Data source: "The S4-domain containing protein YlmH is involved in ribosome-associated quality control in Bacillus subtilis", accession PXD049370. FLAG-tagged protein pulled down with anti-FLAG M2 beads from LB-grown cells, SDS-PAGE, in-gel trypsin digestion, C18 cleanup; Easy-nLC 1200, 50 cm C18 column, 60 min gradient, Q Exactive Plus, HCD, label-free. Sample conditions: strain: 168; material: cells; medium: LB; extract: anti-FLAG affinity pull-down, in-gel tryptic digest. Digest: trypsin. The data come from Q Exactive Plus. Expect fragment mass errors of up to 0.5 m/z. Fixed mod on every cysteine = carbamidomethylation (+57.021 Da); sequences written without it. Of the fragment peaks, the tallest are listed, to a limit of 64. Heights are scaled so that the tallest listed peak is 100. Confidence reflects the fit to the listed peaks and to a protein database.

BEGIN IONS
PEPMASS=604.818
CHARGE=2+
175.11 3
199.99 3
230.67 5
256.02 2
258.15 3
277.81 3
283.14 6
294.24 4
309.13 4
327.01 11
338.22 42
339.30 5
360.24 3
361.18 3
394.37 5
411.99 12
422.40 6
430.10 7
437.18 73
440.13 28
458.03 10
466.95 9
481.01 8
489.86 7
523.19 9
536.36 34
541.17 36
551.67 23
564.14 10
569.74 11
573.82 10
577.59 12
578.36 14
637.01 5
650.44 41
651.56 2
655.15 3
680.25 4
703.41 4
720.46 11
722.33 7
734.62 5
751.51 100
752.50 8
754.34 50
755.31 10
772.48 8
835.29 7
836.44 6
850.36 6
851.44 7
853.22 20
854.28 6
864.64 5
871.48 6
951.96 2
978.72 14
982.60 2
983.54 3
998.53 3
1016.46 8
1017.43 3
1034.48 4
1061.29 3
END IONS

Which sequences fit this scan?
ETNLTNVVYR, firm

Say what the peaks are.
| m/z | ion |
|---|---|
| 175.11 | y1 |
| 338.22 | y2 |
| 437.18 | y3 |
| 536.36 | y4 |
| 650.44 | y5 |
| 751.51 | y6 |
| 864.64 | y7 |
| 978.72 | y8 |
| 489.86 | y8++ |
| 458.03 | b4 |
| 772.48 | b7 |
| 871.48 | b8 |
| 1034.48 | b9 |
| 327.01 | b3-H2O |
| 440.13 | b4-H2O |
| 541.17 | b5-H2O |
| 754.34 | b7-H2O |
| 1016.46 | b9-H2O |
| 651.56 | y5 isotope |
| 752.50 | y6 isotope |
| 755.31 | b7-H2O isotope |

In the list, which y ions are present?
y1, y2, y3, y4, y5, y6, y7 and y8.

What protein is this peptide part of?
Ribosome hibernation promotion factor (yvyD, P28368), residues 167 to 176.

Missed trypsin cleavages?
The peptide contains none.

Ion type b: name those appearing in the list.
b4, b7, b8 and b9.